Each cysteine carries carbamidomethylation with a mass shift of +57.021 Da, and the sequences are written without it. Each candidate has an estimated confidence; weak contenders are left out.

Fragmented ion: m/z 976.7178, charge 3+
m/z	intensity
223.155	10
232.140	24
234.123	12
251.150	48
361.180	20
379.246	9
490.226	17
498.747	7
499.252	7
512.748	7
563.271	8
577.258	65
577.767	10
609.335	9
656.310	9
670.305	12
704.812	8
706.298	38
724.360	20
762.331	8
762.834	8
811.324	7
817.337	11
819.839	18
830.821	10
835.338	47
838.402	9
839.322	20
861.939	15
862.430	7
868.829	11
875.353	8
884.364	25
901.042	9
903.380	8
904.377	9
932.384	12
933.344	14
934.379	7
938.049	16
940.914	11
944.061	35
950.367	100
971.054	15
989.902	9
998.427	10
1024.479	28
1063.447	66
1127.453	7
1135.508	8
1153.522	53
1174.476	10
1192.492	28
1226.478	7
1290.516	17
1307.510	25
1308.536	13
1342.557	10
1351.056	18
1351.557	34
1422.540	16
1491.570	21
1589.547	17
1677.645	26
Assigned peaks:
223.155 a2
232.140 y2
251.150 b2
361.180 y3
379.246 b3
490.226 y4
512.748 b9(2+)
577.258 y5
609.335 b5
670.305 b11(2+)
704.812 b12-H3PO4(2+)
706.298 y6
724.360 b6
762.331 b13-H3PO4(2+)
762.834 b13-H3PO4(2+) 13C
811.324 b13(2+)
817.337 y7-H2O
819.839 b14-H3PO4(2+)
835.338 y7
838.402 b8
839.322 y14-H3PO4(2+)
868.829 b14(2+)
884.364 b15-H3PO4(2+)
933.344 b15(2+)
940.914 b16-H3PO4(2+)
944.061 prec-H3PO4(3+)
950.367 y8
971.054 prec-NH3(3+)
989.902 b16(2+)
998.427 b17-H3PO4(2+)
1024.479 b9
1063.447 y9
1127.453 b19-H3PO4(2+)
1135.508 b10-H2O
1153.522 b10
1174.476 y10-H2O
1192.492 y10
1226.478 y21-H3PO4(2+)
1290.516 y11-NH3
1307.510 y11
1422.540 y12
1491.570 y13-H3PO4
1589.547 y13
1677.645 y14-H3PO4
First choice: LHKTEDGGWEWS(ph)DDELDEESEEGR - very strong, 99%
Modifications: phosphorylation on S12
Monoisotopic mass: 2927.1407 Da
Precursor mass error: -3.1 ppm
Explained intensity: 81%
Bond coverage: 19 of 23
Precursor neutral mass: 2927.132 Da
Stretches of unproven order: L1-H2, T4-E5, G23-R24

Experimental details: The biological source of the sample is Cricetulus griseus. The sample: strain: CHO-K1 (monoclonal antibody producing); material: cells; medium: SFM-II; treatment: temperature shift to 31 °C. Enzyme: trypsin. Instrument: Orbitrap Eclipse; fragmentation: HCD.